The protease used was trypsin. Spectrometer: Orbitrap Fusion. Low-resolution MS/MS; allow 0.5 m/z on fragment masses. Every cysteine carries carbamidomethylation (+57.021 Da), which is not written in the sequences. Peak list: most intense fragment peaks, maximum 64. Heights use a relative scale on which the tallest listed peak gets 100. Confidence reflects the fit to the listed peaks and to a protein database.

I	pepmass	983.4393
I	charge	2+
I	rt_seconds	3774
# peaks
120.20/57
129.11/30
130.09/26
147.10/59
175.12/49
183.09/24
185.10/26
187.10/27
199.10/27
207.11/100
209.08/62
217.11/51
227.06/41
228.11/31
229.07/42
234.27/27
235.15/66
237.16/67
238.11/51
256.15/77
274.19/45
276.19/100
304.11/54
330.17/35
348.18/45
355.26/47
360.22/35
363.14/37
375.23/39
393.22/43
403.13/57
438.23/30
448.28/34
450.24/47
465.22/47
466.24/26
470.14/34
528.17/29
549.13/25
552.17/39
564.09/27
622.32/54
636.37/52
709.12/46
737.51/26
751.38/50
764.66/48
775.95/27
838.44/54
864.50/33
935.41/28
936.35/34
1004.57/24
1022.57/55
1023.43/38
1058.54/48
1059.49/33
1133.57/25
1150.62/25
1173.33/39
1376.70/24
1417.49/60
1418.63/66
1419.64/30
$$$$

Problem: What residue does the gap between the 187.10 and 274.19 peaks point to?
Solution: The distance between the peaks is 87.09, which fits the residue mass of serine (S), 87.03.

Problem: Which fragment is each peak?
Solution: 147.10: y1; 276.19: y2; 448.28: y4; 622.32: y6; 737.51: y7; 838.44: y8; 1058.54: y10; 1173.33: y11; 1417.49: y13; 187.10: b2; 274.19: b3; 549.13: b5; 129.11: y1-H2O; 256.15: b3-H2O; 393.22: a4; 120.20: F immonium; 1059.49: y10 iso1; 1418.63: y13 iso1

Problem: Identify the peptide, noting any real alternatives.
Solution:
- VSSFQPFDGYTDSSATEK: confident, 99%

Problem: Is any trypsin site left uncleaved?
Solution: No missed sites.